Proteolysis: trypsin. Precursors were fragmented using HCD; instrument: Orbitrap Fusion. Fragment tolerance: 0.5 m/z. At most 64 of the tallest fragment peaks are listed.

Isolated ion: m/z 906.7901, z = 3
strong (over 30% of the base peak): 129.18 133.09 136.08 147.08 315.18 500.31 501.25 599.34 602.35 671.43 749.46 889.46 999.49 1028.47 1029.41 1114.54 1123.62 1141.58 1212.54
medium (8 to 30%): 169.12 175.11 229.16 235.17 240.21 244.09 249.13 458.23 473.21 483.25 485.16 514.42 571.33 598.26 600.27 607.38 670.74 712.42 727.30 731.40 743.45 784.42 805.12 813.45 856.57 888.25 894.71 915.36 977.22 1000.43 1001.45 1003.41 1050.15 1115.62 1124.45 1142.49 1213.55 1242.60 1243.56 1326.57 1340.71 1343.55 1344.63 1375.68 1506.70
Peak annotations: 147.08: y_1 +K | 315.18: y_3 +PA | 500.31: y_5 +GQ | 599.34: y_6 +V | 712.42: y_7 +L | 813.45: y_8 +T | 999.49: y_10 +GE | 1114.54: y_11 +D | 1242.60: y_12 +Q | 1343.55: y_13 +T | 1506.70: y_14 +Y | 731.40: b_7 | 915.36: b_9 +PS | 458.23: b_9++ | 1028.47: b_10 +I | 1141.58: b_11 +I | 571.33: b_11++ | 1212.54: b_12 +A | 1375.68: b_13 +Y | 483.25: y_5-NH3 | 1123.62: b_11-H2O | 136.08: immonium Y | 600.27: y_6 iso1 | 1000.43: y_10 iso1 | 1029.41: b_10 iso1 | 1115.62: y_11 iso1 | 1124.45: b_11-H2O iso1 | 1142.49: b_11 iso1 | 1213.55: b_12 iso1 | 1243.56: y_12 iso1 | 1344.63: y_13 iso1
Suggested sequence: AEGDRTTPSIIAYTQDGETLVGQPAK (high, 99%)
Mods: none
Chemical formula: C116H188N32O43
Monoisotopic mass: 2717.3508 Da
Error: -0.9 ppm
Cleavages seen: 15 of 25
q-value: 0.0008
Peptide ends: one end was not made by the enzyme